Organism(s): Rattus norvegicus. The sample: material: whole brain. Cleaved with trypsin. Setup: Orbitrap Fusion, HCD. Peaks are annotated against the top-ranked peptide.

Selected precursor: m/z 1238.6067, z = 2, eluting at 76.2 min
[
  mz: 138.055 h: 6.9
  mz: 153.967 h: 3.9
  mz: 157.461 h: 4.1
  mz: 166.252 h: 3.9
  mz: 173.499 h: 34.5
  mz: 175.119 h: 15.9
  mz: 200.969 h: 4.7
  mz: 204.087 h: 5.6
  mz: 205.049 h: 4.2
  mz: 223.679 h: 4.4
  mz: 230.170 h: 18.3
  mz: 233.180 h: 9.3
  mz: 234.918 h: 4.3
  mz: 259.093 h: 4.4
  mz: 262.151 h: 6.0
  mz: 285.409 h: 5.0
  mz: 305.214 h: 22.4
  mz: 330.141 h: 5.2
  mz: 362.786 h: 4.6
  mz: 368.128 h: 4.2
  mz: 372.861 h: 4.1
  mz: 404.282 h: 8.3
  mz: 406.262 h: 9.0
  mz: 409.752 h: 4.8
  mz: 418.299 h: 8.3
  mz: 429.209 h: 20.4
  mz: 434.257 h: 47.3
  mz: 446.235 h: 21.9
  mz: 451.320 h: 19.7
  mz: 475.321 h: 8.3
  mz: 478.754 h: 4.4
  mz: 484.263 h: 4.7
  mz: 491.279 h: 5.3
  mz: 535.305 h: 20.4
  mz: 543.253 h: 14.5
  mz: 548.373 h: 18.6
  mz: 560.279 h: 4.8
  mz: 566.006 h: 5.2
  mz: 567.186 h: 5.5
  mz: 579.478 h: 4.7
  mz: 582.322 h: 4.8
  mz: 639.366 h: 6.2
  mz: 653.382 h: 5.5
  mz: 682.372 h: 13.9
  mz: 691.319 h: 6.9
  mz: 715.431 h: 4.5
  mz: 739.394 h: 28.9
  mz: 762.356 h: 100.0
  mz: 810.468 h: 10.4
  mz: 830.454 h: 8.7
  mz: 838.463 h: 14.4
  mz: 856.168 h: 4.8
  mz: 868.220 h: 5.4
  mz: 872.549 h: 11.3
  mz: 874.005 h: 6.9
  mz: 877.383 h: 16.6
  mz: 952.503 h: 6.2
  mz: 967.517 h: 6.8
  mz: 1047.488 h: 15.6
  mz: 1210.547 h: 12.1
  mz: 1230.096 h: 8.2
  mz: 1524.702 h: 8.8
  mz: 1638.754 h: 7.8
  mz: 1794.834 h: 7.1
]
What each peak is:
y1: 175.119
y2: 262.151
y4: 446.235
y5: 560.279
y6: 691.319
y7: 762.356
y8: 877.383
y10: 1047.488
y11: 1210.547
y14: 1524.702
y15: 1638.754
y17: 1794.834
b1: 434.257
b2: 535.305
b3: 682.372
b4: 739.394
b5: 838.463
b6: 952.503
y4-NH3: 429.209
y5-NH3: 543.253
a1: 406.262
a5: 810.468
parent-NH3++: 1230.096
internal NNT: 330.141
intact tag: 305.214
Best hit: [TMTpro]-ETFGVNNTVYGIDAMNPSSR (prob. 0.99)
Molecular formula: C100[13C]7H167N27[15N]2O36S | Calculated mass: 2475.2025 Da | Cleavages seen: 15 of 19 | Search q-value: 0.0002 | Order not fixed by the main ion series: N7-V9, G11-I12, P17-S18